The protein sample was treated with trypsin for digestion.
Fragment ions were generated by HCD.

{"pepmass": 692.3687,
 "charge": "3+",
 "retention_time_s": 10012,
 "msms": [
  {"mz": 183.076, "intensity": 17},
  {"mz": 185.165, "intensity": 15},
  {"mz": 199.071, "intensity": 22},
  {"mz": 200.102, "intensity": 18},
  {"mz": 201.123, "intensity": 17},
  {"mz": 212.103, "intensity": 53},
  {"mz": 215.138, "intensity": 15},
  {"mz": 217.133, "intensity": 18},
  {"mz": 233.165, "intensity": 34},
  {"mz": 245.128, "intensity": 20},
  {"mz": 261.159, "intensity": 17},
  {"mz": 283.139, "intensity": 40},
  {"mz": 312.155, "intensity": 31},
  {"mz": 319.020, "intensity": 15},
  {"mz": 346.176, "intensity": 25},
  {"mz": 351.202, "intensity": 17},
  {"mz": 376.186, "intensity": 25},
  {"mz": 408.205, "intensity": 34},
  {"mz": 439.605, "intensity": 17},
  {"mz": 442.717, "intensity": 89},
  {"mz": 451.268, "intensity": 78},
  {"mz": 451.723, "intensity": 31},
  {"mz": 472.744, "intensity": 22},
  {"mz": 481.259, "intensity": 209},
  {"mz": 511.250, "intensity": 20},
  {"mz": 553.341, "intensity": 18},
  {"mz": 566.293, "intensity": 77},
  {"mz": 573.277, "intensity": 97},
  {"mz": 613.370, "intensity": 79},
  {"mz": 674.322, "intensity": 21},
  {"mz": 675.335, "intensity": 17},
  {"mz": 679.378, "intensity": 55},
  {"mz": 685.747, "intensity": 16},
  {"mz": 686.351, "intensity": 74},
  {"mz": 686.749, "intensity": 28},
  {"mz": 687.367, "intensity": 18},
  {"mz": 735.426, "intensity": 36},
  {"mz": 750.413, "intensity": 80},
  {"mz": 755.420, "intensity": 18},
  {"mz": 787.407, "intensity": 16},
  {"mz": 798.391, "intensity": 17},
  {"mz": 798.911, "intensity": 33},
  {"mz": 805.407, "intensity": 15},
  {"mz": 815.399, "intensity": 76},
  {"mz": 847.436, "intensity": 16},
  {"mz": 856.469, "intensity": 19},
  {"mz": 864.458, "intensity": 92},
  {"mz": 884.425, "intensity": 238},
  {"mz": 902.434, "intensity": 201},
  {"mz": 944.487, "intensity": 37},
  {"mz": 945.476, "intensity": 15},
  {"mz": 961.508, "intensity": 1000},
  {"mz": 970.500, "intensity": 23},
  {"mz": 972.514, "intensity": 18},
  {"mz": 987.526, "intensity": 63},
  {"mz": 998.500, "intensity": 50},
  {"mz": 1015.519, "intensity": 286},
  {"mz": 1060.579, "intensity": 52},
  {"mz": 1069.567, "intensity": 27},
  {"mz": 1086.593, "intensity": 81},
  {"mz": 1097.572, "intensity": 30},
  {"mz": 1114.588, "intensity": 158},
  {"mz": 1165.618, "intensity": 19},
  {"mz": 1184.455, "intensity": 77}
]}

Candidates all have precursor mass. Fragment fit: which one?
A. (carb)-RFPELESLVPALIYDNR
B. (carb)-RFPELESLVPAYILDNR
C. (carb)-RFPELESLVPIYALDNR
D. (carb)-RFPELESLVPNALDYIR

D - (carb)-RFPELESLVPNALDYIR.

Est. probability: 0.99
Fragment assignments:
961.508	y8
1015.519	b8
884.425	b7-18
481.259	y8^2
902.434	b7
1114.588	b9
573.277	b4
864.458	y7
442.717	b7-18^2
1086.593	a9
750.413	y6
451.268	y3
566.293	y4
815.399	b6
987.526	a8
679.378	y5
212.103	int. PN
1060.579	y9
998.500	b8-17
283.139	int. PNA
944.487	y8-17
408.205	b6^2
451.723	b7^2
1097.572	b9-17
472.744	y8-17^2
245.128	int. FP
511.250	int. PNALD
217.133	int. FP-28
201.123	int. SL
787.407	a6
847.436	y7-17